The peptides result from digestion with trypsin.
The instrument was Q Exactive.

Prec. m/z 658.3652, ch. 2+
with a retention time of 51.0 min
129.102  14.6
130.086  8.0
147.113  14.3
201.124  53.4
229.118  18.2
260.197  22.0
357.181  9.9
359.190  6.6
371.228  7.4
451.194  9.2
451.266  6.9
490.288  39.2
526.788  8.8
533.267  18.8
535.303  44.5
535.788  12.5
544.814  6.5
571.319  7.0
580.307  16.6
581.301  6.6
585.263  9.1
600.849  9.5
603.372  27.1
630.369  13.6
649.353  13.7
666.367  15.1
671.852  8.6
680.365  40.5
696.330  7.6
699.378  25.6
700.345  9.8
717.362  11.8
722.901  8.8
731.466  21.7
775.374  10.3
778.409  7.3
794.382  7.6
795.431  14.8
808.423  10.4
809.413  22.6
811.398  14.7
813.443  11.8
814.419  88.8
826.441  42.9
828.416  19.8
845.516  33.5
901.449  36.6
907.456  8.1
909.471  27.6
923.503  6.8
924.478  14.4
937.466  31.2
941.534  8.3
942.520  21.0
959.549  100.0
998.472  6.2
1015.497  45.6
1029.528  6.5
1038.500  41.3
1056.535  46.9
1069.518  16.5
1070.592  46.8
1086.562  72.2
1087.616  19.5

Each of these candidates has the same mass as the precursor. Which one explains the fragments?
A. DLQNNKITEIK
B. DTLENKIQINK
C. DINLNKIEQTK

DLQNNKITEIK (A). Per candidate, the matched b and y ions number 14 for A, 3 for B and 4 for C.

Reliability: very high
Peak assignments: y1-H2O = 129.102, y1-NH3 = 130.086, y1 = 147.113, a2 = 201.124, b2 = 229.118, y2 = 260.197, b3 = 357.181, y3-H2O = 371.228, y4 = 490.288, y9-H2O(2+) = 535.303, b5 = 585.263, y10(2+) = 600.849, y5 = 603.372, parent-H2O(2+) = 649.353, b6-NH3 = 696.330, y6 = 731.466, b7-NH3 = 809.413, b7 = 826.441, y7 = 845.516, y8-H2O = 941.534, y8-NH3 = 942.520, y8 = 959.549, b9 = 1056.535, y9-NH3 = 1070.592, y9 = 1087.616